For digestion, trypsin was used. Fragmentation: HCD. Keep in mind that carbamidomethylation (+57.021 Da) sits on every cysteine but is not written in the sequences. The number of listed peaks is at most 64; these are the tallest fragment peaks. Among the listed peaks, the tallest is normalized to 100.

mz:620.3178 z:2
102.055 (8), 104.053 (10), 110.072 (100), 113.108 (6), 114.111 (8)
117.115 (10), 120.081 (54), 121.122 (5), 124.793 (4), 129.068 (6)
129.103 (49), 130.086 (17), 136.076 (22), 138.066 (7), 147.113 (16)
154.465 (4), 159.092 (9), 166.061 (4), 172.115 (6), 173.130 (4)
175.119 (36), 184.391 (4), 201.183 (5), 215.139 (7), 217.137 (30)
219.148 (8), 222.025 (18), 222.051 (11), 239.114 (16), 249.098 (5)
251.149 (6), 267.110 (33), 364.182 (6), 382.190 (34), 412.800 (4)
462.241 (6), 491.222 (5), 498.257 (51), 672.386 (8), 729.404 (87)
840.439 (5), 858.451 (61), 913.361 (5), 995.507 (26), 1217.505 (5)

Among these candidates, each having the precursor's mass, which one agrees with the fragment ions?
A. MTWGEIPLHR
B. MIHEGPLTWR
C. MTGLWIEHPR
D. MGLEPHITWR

Best fit: B
Matched fragment ions of the b and y series: 1 for A, 8 for B, 1 for C and 2 for D.

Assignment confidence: very strong
Annotation: Imm-E (102.055), Imm-M (104.053), Imm-H (110.072), Imm-W (159.092), y1 (175.119), int(LT) (215.139), a2 (217.137), int(HE-CO) (239.114), int(HE-H2O) (249.098), int(IH) (251.149), int(HE) (267.110), b3-H2O (364.182), b3 (382.190), y3 (462.241), y8^2 (498.257), y5 (672.386), y6 (729.404), y7-H2O (840.439), y7 (858.451), y8 (995.507)